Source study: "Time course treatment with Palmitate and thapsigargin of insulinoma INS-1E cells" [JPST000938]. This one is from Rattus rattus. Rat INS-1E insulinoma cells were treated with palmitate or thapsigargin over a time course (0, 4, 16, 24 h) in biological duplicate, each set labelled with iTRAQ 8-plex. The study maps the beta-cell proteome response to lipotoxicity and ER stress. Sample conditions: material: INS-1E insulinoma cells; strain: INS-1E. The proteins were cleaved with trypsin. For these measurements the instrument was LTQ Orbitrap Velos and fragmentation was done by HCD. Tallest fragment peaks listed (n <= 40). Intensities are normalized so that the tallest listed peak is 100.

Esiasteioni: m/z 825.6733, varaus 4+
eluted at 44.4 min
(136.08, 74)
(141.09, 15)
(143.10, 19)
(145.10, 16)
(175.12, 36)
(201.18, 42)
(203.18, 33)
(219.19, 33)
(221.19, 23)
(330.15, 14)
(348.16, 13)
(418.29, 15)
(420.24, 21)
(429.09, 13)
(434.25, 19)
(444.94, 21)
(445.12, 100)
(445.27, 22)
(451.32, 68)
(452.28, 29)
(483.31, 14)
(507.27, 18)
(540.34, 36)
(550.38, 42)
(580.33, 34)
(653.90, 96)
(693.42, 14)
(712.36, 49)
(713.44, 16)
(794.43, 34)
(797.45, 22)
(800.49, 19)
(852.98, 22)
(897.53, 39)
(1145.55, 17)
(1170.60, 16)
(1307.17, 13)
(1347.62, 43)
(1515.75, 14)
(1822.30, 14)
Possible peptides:
1. (+304.21)-DK(+304.21)LNINPEDGM(+15.99)ADYSDPSYVK(+304.21) 99%
PTMs: an iTRAQ 8-plex tag on the N-terminus, an iTRAQ 8-plex tag on K2, oxidation on M11 and an iTRAQ 8-plex tag on K21
Theoretical neutral mass: 3298.6796 Da
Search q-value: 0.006
Protein match: Cell division cycle 5-like protein (Cdc5l, O08837)
Residues the ladder does not order: K2-L3, I5-N6, P7-G10, M11-D16
Interpreted peaks:
653.90,b6++
136.08,imm. Y
451.32,y1
550.38,y2
897.53,y5
540.34,b4++
852.98,b10++
420.24,b1
800.49,y4
713.44,y3
483.31,b3++
693.42,b7-H2O++
348.16,internal PSY